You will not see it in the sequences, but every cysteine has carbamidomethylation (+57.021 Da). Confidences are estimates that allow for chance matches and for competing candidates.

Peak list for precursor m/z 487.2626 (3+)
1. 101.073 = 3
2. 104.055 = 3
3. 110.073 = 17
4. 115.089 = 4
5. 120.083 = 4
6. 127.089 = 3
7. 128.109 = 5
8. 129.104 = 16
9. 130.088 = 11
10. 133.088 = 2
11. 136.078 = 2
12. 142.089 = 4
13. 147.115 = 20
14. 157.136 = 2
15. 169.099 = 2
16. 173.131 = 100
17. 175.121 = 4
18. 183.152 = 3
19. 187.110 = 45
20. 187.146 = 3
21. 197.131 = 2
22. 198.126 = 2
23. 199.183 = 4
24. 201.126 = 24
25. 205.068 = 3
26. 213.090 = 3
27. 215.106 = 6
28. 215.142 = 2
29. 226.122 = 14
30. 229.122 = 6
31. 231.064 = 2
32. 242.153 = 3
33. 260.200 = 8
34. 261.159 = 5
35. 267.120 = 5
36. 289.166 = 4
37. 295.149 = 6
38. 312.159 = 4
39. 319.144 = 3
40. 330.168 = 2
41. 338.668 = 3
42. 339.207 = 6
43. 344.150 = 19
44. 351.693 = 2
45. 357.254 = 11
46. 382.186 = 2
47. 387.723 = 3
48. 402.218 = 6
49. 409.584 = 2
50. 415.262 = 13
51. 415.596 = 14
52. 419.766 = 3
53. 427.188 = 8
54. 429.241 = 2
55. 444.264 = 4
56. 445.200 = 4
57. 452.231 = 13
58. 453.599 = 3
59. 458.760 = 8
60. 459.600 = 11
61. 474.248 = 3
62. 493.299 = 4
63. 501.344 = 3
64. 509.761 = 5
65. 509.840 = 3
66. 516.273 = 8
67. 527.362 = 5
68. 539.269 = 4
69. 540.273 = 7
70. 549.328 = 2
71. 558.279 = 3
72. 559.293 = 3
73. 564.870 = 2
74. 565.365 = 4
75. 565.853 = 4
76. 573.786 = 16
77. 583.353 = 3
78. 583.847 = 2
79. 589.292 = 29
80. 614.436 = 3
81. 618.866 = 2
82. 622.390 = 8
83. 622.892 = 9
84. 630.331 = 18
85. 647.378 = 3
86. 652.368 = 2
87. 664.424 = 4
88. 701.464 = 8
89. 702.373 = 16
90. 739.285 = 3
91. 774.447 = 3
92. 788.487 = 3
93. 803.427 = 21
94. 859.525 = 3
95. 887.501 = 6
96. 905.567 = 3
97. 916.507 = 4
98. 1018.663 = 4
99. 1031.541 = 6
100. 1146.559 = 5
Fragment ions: 175.121 (y1); 289.166 (y2); 452.231 (y3); 589.292 (y4); 295.149 (y4^2); 702.373 (y5); 351.693 (y5^2); 803.427 (y6); 402.218 (y6^2); 916.507 (y7); 458.760 (y7^2); 1031.541 (y8); 516.273 (y8^2); 1146.559 (y9); 573.786 (y9^2); 630.331 (y10^2); 201.126 (b2); 429.241 (b4); 173.131 (a2); 187.146 (internal LT-28); 197.131 (internal LT-18); 215.142 (internal LT); 229.122 (internal ID); 231.064 (internal DD); 330.168 (internal DLT); 344.150 (internal IDD); 445.200 (internal DDLT); 110.073 (immonium H); 136.078 (immonium Y)
Call: SIIDDLTIHYNR, 99%
Modifications: none | Formula: C64H102N18O21 | Stretches of unproven order: S1-I2
Probably co-isolated: DVPQLIQHGLPLK, 3+, precursor 486.63. Ions: 147.115 (y1); 215.106 (b2); 260.200 (y2); 312.159 (b3); 357.254 (y3); 527.362 (y5); 664.424 (y6); 905.567 (y8)

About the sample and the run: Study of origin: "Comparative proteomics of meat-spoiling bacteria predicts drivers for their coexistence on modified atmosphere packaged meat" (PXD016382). The digest was prepared with trypsin. Instrument: Q Exactive HF-X, HCD.